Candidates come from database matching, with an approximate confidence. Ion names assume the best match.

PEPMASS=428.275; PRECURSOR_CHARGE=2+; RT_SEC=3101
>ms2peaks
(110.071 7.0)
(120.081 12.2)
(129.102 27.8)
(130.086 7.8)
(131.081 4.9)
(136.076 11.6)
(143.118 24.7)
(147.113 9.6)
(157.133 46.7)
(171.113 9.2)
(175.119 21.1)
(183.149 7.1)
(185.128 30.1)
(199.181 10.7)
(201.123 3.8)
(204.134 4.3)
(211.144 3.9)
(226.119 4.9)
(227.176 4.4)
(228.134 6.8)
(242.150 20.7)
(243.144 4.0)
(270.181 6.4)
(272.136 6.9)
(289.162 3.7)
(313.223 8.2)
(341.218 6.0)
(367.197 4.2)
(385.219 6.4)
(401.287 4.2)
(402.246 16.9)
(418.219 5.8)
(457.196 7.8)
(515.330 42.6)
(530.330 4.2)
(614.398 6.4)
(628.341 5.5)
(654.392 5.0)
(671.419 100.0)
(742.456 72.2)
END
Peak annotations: 175.12 -> y1 +R, 289.16 -> y2 +N, 402.25 -> y3 +L, 515.33 -> y4 +I, 614.40 -> y5 +V, 671.42 -> y6 +G, 742.46 -> y7 +A, 185.13 -> b2 +IA, 242.15 -> b3 +G, 341.22 -> b4 +V, 272.14 -> y2-NH3, 385.22 -> y3-NH3, 654.39 -> y6-NH3, 157.13 -> a2, 313.22 -> a4, 199.18 -> internal IL-CO, 227.18 -> internal IL, 228.13 -> internal LN, 270.18 -> internal GVI
Assignment: IAGVILNR (prob. 0.99)
Explained intensity: 71% | Bond coverage: 7 of 7 | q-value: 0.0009 | Residues whose order the peaks leave open: none

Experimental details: Protease: trypsin. Fragmentation by HCD; spectra measured on Orbitrap Exploris 480.